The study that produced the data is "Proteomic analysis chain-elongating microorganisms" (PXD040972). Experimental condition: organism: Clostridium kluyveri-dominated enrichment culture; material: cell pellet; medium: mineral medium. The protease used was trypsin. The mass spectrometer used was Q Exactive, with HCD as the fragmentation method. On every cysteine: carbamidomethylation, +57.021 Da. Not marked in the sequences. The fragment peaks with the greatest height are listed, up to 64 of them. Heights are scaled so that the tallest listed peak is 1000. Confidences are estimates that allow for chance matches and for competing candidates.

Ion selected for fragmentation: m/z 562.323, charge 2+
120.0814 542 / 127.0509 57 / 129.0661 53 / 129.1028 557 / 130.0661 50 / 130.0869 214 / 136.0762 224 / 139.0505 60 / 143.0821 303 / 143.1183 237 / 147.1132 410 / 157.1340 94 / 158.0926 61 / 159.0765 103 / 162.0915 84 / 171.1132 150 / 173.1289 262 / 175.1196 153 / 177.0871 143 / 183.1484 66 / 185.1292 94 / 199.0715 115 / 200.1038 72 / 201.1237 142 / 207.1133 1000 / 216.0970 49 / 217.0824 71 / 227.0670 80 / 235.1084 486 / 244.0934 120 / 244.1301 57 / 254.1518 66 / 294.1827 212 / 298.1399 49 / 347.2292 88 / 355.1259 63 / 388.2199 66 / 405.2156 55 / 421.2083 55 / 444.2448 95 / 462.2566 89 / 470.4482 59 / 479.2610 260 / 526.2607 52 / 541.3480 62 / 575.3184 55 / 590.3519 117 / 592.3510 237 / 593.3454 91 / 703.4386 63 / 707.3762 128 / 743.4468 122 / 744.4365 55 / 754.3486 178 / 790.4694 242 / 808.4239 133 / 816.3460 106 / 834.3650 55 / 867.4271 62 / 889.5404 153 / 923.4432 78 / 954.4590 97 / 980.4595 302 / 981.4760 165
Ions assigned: 207.11: a2 | 129.10: y1-H2O | 120.08: imm(F) | 235.11: b2 | 147.11: y1 | 790.47: y7 | 130.09: y1-NH3 | 889.54: y8 | 590.35: y5 | 444.24: y4-H2O | 462.26: y4 | 347.23: y3 | 703.44: y6 | 421.21: b4
Suggested sequence: SFVSIKDTVK (very high)
Elemental formula: C51H86N12O16; Share of listed intensity explained: 42%; Cleavages seen: 7 of 9; Observed mass: 1122.631 Da; Order taken from the database: S1-F2, T8-V9